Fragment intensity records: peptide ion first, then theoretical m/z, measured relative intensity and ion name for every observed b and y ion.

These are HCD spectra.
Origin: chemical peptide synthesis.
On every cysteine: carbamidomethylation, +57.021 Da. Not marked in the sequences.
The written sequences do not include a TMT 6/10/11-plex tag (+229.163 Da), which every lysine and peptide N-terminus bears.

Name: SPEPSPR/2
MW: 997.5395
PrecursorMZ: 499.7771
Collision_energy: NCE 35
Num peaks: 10
175.1190 32 y_1
272.1717 9 y_2
317.2022 33 b_1
359.2037 2 y_3
414.2550 1 b_2
456.2565 100 y_4
543.2976 80 b_3
640.3503 2 b_4
682.3519 30 y_6
727.3824 30 b_5

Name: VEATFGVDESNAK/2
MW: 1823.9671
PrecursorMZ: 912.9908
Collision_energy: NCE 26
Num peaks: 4
329.2386 50 b_1
458.2812 50 b_2
777.4344 100 b_5
1048.5513 100 b_8

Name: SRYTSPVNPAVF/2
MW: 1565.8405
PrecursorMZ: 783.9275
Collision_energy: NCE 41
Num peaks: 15
166.0863 6 y_1
265.1547 6 y_2
461.2532 12 b_6++
473.3033 4 b_2
510.7874 25 b_7++
567.8089 100 b_8++
616.3353 19 b_9++
636.3667 2 b_3
651.8538 8 b_10++
737.4144 3 b_4
824.4464 9 b_5
921.4991 6 b_6
1020.5676 17 b_7
1134.6105 61 b_8
1302.7003 2 b_10

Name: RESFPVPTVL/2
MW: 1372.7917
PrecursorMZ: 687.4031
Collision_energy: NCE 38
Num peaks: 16
132.1019 4 y_1
231.1703 31 y_2
332.2180 5 y_3
386.2713 8 b_1
423.7372 100 b_5++
429.2708 41 y_4
473.2714 84 b_6++
515.3139 4 b_2
521.7978 31 b_7++
572.3217 62 b_8++
602.3459 5 b_3
621.8558 10 b_9++
749.4144 22 b_4
846.4671 12 b_5
945.5355 61 b_6
1143.6360 8 b_8

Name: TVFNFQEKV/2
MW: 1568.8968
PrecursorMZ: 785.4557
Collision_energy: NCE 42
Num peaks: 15
331.2179 100 b_1
430.2863 62 b_2
475.3441 40 y_2
577.3547 37 b_3
604.3867 22 y_3
691.3976 47 b_4
726.9162 5 b_8++
732.4453 19 y_4
838.4661 17 b_5
879.5137 14 y_5
966.5247 13 b_6
993.5566 8 y_6
1095.5673 9 b_7
1140.6251 10 y_7
1239.6935 5 y_8